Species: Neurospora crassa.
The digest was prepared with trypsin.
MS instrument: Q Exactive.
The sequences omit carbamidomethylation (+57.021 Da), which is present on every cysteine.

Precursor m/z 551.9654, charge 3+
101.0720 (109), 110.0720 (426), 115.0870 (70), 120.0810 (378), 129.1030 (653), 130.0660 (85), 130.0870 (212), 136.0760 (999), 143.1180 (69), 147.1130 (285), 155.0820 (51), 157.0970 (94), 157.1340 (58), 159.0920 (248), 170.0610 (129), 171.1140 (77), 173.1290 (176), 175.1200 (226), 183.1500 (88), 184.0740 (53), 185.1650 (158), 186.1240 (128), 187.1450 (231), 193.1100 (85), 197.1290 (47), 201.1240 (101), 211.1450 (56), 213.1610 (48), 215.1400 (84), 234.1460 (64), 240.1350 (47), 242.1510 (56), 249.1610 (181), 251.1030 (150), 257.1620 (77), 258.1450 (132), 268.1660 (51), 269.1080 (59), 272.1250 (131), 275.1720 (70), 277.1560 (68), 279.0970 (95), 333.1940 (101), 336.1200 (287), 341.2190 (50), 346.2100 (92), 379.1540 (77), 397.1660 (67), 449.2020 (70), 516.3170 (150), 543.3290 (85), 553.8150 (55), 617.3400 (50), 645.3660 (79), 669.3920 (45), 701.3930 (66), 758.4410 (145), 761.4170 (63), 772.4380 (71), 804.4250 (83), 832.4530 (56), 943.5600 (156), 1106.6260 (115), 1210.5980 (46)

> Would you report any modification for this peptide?
No reportable modification.

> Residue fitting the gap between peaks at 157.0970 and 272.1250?
Measured gap 115.0280 versus residue mass 115.0269: a match to aspartate (D).

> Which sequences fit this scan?
VGDYLYGKLEGLAQK
Conf.: 99%

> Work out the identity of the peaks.
imm Y: 136.0760
a2: 129.1030
internal GDY: 336.1200
y1: 147.1130
y1-NH3: 130.0870
y9: 943.5600
y5: 516.3170
y7: 758.4410
y2-NH3: 258.1450
b3: 272.1250
y10: 1106.6260
imm Q: 101.0720
b2: 157.0970
y3: 346.2100
y6: 645.3660
y2-H2O: 257.1620
y2: 275.1720
internal GDYL: 449.2020
internal GLA: 242.1510
y10²⁺: 553.8150